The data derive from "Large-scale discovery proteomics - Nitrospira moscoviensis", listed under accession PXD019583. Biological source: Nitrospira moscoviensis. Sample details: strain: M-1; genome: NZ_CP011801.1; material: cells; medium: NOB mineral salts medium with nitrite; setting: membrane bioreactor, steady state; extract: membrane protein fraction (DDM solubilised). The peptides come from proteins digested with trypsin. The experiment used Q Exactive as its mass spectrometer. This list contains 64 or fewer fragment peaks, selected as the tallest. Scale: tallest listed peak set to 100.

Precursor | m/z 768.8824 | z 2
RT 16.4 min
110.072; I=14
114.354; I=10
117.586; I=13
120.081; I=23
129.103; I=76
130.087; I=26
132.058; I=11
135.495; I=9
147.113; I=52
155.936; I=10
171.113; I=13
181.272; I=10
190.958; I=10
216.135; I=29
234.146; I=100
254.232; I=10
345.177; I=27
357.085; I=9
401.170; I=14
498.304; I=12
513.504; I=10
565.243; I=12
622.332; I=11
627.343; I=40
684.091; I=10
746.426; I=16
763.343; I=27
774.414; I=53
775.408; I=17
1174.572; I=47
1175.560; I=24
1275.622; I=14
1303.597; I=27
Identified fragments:
| m/z | ion |
|---|---|
| 147.113 | y1 +K |
| 234.146 | y2 +S |
| 565.243 | y5 +SDE |
| 763.343 | y7 +PT |
| 498.304 | b4 |
| 627.343 | b5 +E |
| 774.414 | b6 +F |
| 1174.572 | b10 |
| 1303.597 | b11 +E |
| 129.103 | y1-H2O |
| 130.087 | y1-NH3 |
| 216.135 | y2-H2O |
| 345.177 | y3-H2O |
| 1275.622 | a11 |
| 120.081 | F immonium |
Interpretation: RVLEEFPTSDESK [0.99]
PTMs: none | Theoretical neutral mass: 1535.7468 Da | Matched intensity: 72% | Bond coverage: 7 of 12 | Species: Nitrospira moscoviensis | Precursor neutral mass: 1535.750 Da